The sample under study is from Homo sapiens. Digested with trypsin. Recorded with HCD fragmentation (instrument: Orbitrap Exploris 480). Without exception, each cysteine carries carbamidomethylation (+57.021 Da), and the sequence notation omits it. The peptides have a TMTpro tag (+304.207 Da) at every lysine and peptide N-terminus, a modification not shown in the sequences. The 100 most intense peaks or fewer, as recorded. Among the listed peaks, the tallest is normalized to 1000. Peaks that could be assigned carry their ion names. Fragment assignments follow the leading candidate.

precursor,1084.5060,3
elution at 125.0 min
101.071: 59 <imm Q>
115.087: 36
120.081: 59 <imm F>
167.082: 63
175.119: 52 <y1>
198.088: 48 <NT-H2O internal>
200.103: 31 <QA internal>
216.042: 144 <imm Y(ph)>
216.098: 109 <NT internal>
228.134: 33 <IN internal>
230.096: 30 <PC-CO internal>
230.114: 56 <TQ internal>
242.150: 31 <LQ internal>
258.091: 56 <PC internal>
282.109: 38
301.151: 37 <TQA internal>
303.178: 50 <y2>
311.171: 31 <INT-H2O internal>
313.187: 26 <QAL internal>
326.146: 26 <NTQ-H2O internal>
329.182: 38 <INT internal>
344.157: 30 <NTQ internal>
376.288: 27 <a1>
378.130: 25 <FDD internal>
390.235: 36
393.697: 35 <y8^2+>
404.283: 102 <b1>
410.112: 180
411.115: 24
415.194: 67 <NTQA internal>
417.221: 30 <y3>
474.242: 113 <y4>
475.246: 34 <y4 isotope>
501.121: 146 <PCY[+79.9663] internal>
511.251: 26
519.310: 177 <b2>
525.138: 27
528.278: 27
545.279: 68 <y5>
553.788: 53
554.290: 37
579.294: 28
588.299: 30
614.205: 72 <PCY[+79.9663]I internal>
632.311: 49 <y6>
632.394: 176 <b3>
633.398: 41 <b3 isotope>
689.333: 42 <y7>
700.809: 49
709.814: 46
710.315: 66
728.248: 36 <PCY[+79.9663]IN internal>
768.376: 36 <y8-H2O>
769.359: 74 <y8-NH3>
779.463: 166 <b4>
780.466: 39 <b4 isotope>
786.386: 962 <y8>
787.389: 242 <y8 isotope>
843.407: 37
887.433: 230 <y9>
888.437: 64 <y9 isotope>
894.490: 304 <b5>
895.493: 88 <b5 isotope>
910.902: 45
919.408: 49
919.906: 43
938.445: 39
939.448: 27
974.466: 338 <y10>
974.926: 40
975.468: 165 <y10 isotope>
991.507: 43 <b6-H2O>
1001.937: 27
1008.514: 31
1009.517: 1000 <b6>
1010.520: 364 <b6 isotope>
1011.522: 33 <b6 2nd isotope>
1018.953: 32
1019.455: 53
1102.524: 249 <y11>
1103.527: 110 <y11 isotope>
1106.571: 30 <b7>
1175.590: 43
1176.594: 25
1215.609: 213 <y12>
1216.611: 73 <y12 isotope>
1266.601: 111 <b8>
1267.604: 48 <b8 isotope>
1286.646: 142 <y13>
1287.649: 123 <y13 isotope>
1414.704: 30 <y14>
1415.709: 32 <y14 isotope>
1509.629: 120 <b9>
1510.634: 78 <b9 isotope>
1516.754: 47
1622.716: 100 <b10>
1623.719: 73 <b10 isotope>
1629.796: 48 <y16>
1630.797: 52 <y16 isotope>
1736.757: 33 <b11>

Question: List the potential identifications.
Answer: VDLFDDPCY[+79.9663]INTQALQSTPGSAGNQR
ID confidence: near certain

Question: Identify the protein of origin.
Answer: SHC-transforming protein 4 (SHC4, Q6S5L8), residues 457 to 482.